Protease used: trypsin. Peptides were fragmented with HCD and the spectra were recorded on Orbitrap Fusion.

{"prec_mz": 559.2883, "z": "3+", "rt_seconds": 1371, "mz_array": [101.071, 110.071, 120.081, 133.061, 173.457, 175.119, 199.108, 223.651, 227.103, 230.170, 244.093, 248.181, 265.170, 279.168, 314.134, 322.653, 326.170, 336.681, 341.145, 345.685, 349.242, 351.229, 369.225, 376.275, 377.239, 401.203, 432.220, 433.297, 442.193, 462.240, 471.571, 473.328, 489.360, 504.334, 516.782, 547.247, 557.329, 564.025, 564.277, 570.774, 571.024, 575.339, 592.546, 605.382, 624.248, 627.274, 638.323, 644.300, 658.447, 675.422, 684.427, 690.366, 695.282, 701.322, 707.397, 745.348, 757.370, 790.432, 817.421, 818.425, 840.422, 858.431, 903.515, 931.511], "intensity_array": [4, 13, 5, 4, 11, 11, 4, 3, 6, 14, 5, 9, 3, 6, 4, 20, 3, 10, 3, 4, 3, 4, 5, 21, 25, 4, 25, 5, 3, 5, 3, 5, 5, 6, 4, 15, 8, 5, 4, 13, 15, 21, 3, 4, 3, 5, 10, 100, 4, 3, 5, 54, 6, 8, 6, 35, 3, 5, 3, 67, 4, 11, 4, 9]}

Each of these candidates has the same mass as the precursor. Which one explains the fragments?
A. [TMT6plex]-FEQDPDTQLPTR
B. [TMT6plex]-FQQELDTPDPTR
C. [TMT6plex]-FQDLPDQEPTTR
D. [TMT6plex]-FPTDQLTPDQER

Option D. Matched b and y ion counts: 2 for A, 2 for B, 2 for C and 12 for D.

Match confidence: confident, 99%
Peak labels: 175.119: y1 | 432.220: y3 | 547.247: y4 | 644.300: y5 | 322.653: y5^2+ | 745.348: y6 | 858.431: y7 | 377.239: b1 | 575.339: b3 | 690.366: b4 | 818.425: b5 | 931.511: b6 | 627.274: y5-NH3 | 840.422: y7-H2O | 557.329: b3-H2O | 349.242: a1 | 790.432: a5 | 903.515: a6 | 199.108: internal PT | 244.093: internal DQ | 314.134: internal PTD | 341.145: internal PDQ | 442.193: internal PTDQ | 101.071: immonium Q | 120.081: immonium F | 230.170: intact tag